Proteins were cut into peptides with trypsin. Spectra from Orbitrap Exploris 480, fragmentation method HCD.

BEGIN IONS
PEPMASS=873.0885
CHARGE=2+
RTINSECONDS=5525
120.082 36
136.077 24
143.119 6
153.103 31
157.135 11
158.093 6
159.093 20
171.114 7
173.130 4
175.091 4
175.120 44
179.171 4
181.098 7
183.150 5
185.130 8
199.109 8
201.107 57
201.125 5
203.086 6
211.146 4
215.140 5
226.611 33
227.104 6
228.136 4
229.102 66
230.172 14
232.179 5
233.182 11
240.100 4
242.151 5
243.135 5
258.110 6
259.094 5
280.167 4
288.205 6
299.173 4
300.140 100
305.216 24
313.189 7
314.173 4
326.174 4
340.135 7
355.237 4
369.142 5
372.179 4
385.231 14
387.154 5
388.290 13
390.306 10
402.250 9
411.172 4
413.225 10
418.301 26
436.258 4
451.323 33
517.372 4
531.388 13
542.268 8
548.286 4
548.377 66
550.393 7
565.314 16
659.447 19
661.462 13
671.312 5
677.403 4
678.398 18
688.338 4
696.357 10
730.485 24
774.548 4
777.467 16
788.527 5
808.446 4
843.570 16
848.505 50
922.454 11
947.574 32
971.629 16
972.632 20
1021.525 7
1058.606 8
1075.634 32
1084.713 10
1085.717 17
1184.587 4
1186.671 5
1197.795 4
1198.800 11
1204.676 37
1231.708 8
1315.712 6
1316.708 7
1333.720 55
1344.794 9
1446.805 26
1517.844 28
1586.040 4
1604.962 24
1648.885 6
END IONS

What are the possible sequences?
1. [+304.2071]-ILQAIQLLPK[+304.2071], 99%

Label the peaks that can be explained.
451.323: y1 | 548.377: y2 | 661.462: y3 | 774.548: y4 | 418.301: b1 | 531.388: b2 | 659.447: b3 | 730.485: b4 | 843.570: b5 | 971.629: b6 | 1084.713: b7 | 1197.795: b8 | 390.306: a1 | 305.216: whole tag

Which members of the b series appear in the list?
b1, b2, b3, b4, b5, b6, b7 and b8.